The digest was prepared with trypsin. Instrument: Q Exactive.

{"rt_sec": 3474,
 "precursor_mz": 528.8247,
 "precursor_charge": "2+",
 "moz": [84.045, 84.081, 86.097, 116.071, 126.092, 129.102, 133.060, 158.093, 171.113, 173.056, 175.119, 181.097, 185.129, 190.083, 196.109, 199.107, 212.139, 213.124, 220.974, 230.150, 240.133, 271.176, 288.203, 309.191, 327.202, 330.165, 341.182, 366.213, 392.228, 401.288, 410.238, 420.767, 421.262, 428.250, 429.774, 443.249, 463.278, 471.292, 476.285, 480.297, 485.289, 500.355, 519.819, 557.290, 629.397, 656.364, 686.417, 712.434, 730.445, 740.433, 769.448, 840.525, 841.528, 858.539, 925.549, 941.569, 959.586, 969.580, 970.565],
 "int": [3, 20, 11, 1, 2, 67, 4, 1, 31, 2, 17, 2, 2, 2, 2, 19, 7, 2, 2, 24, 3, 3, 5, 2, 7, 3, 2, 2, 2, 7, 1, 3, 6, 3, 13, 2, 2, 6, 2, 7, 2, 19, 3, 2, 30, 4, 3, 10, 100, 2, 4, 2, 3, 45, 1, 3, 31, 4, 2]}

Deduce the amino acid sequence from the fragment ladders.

In neutral form, the 2+ precursor at m/z 528.8247 has a mass of 1055.635 Da.

y ions, from the C-terminus, starting at water plus a proton (19.018):
y1 175.119: +156.101 = R
y2 288.203: +113.084 = L/I
y3 401.288: +113.085 = L/I
y4 500.355: +99.067 = V
y5 629.397: +129.042 = E
y6 730.445: +101.048 = T
y7 858.539: +128.094 = K
y8 959.586: +101.047 = T
Subtract the last y ion from the whole peptide (MH+): 97.06 = P

Reading from the N-terminal end, the b series starts at a proton (1.007):
b2 199.107: +198.100 = a gap that fits P + T (order open)
b3 327.202: +128.095 = K
b4 428.250: +101.048 = T
b5 557.290: +129.040 = E
b6 656.364: +99.074 = V
b7 769.448: +113.084 = L/I
Gap between the last b ion and the whole peptide (MH+, less water): 269.18 = a gap that fits L/I + R (order open)

It matches PTKTEVIIR, which is 1055.634 Da by calculation. The ladders do not distinguish L from I.

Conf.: 99%
Peak assignments:
m/z 730.445: y6
m/z 858.539: y7
m/z 171.113: a2
m/z 959.586: y8
m/z 629.397: y5
m/z 230.150: int(TK)
m/z 84.081: K-17 immonium
m/z 199.107: b2
m/z 500.355: y4
m/z 175.119: y1
m/z 429.774: y7^2+
m/z 86.097: L/I immonium
m/z 712.434: y6-18
m/z 327.202: b3
m/z 480.297: y8^2+
m/z 401.288: y3
m/z 212.139: int(TK-18)
m/z 471.292: y8-18^2+
m/z 421.262: y7-17^2+
m/z 288.203: y2
m/z 656.364: b6
m/z 769.448: b7
m/z 519.819: precursor-18^2+
m/z 271.176: y2-17
m/z 330.165: int(TEV)
m/z 420.767: y7-18^2+
m/z 941.569: y8-18
m/z 428.250: b4
m/z 84.045: E-18 immonium
m/z 840.525: y7-18
m/z 443.249: int(TEVI)
m/z 181.097: b2-18
m/z 309.191: b3-18
m/z 557.290: b5
m/z 158.093: y1-17
m/z 410.238: b4-18